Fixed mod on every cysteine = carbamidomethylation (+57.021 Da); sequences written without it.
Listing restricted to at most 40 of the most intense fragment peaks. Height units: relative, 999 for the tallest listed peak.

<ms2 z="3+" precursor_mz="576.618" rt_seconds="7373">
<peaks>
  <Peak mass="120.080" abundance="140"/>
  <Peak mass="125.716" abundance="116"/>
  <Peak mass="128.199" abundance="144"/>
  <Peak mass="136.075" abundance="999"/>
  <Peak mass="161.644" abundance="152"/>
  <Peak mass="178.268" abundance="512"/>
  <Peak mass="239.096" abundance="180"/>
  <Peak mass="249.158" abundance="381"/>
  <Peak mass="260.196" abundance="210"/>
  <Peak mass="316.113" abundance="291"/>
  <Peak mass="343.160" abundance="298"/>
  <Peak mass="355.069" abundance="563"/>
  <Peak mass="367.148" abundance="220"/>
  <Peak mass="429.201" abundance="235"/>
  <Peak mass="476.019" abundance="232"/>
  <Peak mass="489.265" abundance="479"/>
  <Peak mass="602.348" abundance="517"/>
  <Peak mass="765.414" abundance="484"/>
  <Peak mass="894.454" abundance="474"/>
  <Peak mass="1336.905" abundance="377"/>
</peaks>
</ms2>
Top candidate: YLDEALEEYINDLK - fairly confident, 90%
PTMs: none
Chemical formula: C78H118N16O28
Theoretical neutral mass: 1726.8301 Da
Share of listed intensity explained: 59%
Backbone bonds with an ion: 5 of 13
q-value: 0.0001
Protein match: Lipoteichoic acid synthase (ltaS, Q99VQ4)
Location: 447-460
Organism: Staphylococcus aureus
Marked peaks: 136.08 Imm-Y, 249.16 a2, 260.20 y2, 316.11 internal DEA, 343.16 internal IND, 489.27 y4, 602.35 y5, 765.41 y6, 894.45 y7

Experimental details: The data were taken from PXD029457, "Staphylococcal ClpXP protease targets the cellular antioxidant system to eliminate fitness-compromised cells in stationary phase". Taxon: Staphylococcus aureus. For digestion, trypsin was used. The peptides were measured on Orbitrap Fusion Lumos.